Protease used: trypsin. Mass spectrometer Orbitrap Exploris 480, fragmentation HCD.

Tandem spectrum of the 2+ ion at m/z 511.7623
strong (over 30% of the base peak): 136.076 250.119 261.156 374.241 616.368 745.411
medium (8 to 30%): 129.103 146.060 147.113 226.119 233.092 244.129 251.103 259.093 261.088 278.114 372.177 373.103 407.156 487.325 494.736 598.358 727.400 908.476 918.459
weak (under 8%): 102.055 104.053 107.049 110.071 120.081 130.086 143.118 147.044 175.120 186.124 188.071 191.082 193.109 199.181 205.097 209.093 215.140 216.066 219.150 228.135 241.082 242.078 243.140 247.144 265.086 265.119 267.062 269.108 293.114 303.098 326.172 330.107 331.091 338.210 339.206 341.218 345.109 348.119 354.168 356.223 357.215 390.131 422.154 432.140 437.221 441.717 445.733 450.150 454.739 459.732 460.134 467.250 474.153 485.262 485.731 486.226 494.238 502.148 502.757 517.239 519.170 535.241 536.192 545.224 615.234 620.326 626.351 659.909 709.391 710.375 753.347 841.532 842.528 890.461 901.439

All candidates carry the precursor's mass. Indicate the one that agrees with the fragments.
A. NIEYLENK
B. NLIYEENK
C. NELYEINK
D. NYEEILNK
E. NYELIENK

D; NYEEILNK.

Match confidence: 0.99
Annotated peaks:
m/z 147.113: y1
m/z 261.156: y2
m/z 374.241: y3
m/z 487.325: y4
m/z 616.368: y5
m/z 745.411: y6
m/z 908.476: y7
m/z 454.739: y7++
m/z 278.114: b2
m/z 407.156: b3
m/z 129.103: y1-H2O
m/z 130.086: y1-NH3
m/z 244.129: y2-NH3
m/z 357.215: y3-NH3
m/z 598.358: y5-H2O
m/z 727.400: y6-H2O
m/z 890.461: y7-H2O
m/z 445.733: y7-H2O++
m/z 261.088: b2-NH3
m/z 390.131: b3-NH3
m/z 519.170: b4-NH3
m/z 250.119: a2
m/z 502.757: p-H2O++
m/z 228.135: int. LN
m/z 241.082: int. EE-H2O
m/z 259.093: int. EE
m/z 265.119: int. YE-CO
m/z 293.114: int. YE
m/z 341.218: int. ILN
m/z 354.168: int. EEI-H2O
m/z 372.177: int. EEI
m/z 422.154: int. YEE
m/z 485.262: int. EEIL
m/z 535.241: int. YEEI
m/z 102.055: immonium E
m/z 136.076: immonium Y